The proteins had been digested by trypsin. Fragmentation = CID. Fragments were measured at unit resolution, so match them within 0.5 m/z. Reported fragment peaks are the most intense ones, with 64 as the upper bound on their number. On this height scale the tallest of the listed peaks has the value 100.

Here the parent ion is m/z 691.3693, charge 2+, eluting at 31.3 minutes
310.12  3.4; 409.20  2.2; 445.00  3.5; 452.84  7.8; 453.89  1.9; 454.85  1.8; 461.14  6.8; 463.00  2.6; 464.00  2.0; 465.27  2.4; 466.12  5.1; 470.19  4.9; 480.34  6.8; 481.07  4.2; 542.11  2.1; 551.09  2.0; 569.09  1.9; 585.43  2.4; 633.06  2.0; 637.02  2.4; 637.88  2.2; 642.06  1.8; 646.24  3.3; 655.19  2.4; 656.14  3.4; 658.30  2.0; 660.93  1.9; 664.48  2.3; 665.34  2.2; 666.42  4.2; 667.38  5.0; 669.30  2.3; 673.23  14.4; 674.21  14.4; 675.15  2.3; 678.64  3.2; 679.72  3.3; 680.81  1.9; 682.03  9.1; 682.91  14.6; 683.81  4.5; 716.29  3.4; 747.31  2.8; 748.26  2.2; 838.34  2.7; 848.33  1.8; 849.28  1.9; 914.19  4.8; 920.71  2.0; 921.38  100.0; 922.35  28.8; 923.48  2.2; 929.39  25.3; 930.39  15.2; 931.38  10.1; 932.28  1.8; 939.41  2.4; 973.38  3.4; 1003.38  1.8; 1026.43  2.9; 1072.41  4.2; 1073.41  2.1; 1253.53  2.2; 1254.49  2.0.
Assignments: y2 310.12, y3 409.20, y9(2+) 470.19, y4 480.34, y6 666.42, p-H2O(2+) 682.03, b8 716.29, y8 838.34, y9-H2O 921.38, y9-H2O isotope 922.35, y9 939.41, b11 973.38, y10 1026.43, b12 1072.41, b12 isotope 1073.41, y13 1253.53, y13 isotope 1254.49
Peptide call: KGGLSTGDVSAVYK (near certain)
Calculated monoisotopic mass: 1380.7249 Da | Matched intensity: 47% | Residues the ladder does not order: G2-L4, G7-D8, V9-S10, Y13-K14